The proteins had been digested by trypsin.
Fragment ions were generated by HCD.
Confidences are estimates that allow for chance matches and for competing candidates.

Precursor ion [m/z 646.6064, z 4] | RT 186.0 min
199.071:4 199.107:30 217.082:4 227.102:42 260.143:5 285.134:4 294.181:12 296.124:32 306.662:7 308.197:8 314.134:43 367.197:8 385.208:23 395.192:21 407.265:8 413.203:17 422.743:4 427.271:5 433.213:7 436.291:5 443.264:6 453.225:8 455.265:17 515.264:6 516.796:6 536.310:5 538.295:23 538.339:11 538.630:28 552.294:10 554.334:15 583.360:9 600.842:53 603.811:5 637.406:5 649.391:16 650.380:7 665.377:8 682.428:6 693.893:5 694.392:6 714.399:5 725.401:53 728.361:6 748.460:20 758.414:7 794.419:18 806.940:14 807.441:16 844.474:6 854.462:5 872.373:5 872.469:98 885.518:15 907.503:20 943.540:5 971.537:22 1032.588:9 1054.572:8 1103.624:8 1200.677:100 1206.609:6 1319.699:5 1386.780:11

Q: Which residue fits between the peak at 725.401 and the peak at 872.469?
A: A residue mass of 147.068, that of phenylalanine (F), matches the observed gap of 147.068.

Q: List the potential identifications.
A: ASMKPPLFVPESVPAFHVLELFK
Estimated confidence: near certain

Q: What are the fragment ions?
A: 199.071 (internal ES-H2O); 199.107 (internal PE-CO); 217.082 (internal ES); 227.102 (internal PE); 260.143 (y(4)-NH3++); 285.134 (internal FH); 294.181 (y(2)); 296.124 (internal PES-H2O); 306.662 (b(6)++); 308.197 (internal PPL); 314.134 (internal PES); 407.265 (y(3)); 413.203 (internal VPES); 436.291 (internal KPPL); 443.264 (y(7)++); 453.225 (internal PAFH); 455.265 (internal PPLF); 515.264 (b(5)); 516.796 (y(8)++); 536.310 (y(4)); 538.295 (y(14)+++); 538.630 (y(14)+++ isotope); 552.294 (internal PAFHV); 554.334 (internal PPLFV); 600.842 (y(10)++); 649.391 (y(5)); 650.380 (y(11)++); 665.377 (internal PAFHVL); 693.893 (y(12)++); 694.392 (y(12)++ isotope); 725.401 (b(7)); 748.460 (y(6)); 758.414 (y(13)++); 806.940 (y(14)++); 807.441 (y(14)++ isotope); 844.474 (a(8)); 854.462 (b(8)-H2O); 872.469 (b(8)); 885.518 (y(7)); 943.540 (a(9)); 971.537 (b(9)); 1032.588 (y(8)); 1103.624 (y(9)); 1200.677 (y(10)); 1386.780 (y(12))

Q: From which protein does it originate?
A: CBS domain protein (CT2000, Q8KAZ8), residues 286 to 308.